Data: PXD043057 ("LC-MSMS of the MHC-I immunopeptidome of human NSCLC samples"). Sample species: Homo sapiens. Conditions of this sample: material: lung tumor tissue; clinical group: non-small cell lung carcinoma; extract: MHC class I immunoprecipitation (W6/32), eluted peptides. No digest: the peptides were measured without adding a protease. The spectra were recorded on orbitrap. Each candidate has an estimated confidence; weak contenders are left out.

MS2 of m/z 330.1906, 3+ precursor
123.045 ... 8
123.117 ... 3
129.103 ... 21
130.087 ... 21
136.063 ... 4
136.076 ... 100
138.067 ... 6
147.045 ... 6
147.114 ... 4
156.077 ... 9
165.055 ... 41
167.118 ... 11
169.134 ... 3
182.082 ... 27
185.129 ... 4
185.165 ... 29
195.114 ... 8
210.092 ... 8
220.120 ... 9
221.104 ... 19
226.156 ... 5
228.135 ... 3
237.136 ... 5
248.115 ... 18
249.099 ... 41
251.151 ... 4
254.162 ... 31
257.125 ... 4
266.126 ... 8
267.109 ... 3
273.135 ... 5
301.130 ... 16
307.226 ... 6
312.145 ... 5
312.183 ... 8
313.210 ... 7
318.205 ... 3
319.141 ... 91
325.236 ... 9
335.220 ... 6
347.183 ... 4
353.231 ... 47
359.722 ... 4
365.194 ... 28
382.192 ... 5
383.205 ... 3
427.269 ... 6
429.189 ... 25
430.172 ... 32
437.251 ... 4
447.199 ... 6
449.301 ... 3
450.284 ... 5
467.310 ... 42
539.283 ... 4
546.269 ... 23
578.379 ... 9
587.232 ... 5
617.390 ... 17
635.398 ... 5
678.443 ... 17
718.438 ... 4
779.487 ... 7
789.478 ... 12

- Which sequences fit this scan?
  1) RPVPKGATY (confidence 0.99)

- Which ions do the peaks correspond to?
  182.082 = y1, 539.283 = y5, 254.162 = b2, 353.231 = b3, 450.284 = b4, 578.379 = b5, 635.398 = b6, 318.205 = b6++, 237.136 = b2-NH3, 335.220 = b3-H2O, 617.390 = b6-H2O, 789.478 = b8-H2O, 325.236 = a3, 136.076 = imm Y

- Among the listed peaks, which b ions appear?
  b2, b3, b4, b5 and b6.